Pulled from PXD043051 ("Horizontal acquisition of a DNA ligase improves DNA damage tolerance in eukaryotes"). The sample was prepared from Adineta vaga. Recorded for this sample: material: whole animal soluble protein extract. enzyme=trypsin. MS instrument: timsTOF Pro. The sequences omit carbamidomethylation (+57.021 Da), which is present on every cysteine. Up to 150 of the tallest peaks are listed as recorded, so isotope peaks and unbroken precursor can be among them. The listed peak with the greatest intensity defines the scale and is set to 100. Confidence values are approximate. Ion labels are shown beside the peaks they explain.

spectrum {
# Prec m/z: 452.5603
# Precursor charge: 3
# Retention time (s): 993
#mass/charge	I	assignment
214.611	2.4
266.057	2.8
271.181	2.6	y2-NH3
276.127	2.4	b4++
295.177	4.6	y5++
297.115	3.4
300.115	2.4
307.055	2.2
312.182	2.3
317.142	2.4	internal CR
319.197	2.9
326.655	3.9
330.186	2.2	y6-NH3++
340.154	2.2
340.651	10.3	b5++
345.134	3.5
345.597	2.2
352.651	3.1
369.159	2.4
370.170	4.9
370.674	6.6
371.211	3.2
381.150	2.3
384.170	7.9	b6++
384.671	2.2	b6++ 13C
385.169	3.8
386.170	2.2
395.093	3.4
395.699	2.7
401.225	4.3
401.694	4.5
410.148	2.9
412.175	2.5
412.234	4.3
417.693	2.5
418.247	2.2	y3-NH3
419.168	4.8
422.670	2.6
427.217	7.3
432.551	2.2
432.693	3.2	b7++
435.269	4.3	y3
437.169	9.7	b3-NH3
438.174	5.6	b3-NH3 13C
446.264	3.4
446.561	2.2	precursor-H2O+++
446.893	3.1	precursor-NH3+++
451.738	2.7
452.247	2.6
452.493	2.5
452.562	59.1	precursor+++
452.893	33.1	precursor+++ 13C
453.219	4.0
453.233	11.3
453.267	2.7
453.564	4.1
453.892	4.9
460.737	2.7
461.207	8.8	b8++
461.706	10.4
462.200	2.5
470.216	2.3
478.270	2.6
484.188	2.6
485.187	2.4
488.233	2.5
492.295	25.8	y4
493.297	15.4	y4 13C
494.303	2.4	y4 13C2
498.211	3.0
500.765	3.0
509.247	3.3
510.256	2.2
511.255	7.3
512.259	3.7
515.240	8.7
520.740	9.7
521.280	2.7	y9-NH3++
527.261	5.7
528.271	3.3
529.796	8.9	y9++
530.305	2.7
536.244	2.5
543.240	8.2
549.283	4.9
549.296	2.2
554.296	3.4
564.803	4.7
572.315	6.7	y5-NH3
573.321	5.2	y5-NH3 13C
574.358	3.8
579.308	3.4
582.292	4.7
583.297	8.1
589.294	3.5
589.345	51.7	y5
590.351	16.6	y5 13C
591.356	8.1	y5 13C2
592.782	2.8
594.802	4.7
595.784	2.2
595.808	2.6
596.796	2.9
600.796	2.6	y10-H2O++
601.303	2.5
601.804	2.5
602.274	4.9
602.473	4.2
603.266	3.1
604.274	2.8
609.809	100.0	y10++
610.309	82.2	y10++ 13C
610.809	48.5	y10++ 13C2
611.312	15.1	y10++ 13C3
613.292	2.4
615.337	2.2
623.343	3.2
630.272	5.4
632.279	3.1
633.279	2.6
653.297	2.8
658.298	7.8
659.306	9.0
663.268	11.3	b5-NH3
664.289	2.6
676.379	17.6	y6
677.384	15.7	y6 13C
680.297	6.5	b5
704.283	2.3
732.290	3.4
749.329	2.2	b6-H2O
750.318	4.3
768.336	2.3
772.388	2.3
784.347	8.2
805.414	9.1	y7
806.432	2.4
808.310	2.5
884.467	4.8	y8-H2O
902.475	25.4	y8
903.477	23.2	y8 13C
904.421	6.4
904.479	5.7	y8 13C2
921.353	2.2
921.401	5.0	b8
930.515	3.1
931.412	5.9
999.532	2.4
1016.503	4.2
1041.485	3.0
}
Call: HCRPESPGFLR
Confidence: 99%
Competing matches: n/a
Calculated mass: 1354.6564 Da; Precursor error: +1.9 ppm; Share of listed intensity explained: 63%; Cleavages seen: 8 of 10; Order not shown by the fragments: F9-R11